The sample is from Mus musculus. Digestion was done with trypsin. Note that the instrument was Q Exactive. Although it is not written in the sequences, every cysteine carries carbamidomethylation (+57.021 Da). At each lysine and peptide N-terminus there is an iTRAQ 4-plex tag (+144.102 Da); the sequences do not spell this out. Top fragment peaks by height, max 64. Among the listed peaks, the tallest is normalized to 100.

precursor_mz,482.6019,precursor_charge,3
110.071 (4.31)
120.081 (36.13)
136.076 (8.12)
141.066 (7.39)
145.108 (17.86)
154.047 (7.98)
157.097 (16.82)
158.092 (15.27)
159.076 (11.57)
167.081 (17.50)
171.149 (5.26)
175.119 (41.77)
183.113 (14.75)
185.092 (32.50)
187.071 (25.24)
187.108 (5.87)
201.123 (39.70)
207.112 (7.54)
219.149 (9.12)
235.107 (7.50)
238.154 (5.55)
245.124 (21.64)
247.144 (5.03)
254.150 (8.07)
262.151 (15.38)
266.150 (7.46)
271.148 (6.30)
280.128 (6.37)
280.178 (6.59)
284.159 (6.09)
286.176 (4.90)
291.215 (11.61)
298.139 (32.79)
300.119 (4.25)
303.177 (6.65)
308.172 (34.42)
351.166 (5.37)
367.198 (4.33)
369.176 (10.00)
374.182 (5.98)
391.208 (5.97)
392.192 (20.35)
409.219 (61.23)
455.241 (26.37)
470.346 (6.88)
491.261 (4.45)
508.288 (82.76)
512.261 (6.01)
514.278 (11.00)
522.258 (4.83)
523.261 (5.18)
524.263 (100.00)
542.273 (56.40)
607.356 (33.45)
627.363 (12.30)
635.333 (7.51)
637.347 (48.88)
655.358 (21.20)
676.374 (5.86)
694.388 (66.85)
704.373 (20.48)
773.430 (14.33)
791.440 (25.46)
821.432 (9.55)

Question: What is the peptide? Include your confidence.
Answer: YFSLPSVVFSR - very strong, 99%

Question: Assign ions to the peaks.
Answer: 175.119 = y1 | 262.151 = y2 | 409.219 = y3 | 508.288 = y4 | 607.356 = y5 | 694.388 = y6 | 791.440 = y7 | 308.172 = b1 | 455.241 = b2 | 542.273 = b3 | 655.358 = b4 | 158.092 = y1-NH3 | 245.124 = y2-NH3 | 391.208 = y3-H2O | 392.192 = y3-NH3 | 491.261 = y4-NH3 | 676.374 = y6-H2O | 773.430 = y7-H2O | 524.263 = b3-H2O | 637.347 = b4-H2O | 821.432 = b6-H2O | 280.178 = a1 | 514.278 = a3 | 627.363 = a4 | 157.097 = internal PS-CO | 167.081 = internal PS-H2O | 183.113 = internal SL-H2O | 185.092 = internal PS | 187.108 = internal SV | 201.123 = internal SL | 207.112 = internal FS-CO | 219.149 = internal VF-CO | 235.107 = internal FS | 247.144 = internal VF | 266.150 = internal PSV-H2O | 284.159 = internal PSV | 286.176 = internal SVV | 120.081 = imm. F | 136.076 = imm. Y | 145.108 = intact tag

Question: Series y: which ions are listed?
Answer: y1, y2, y3, y4, y5, y6 and y7.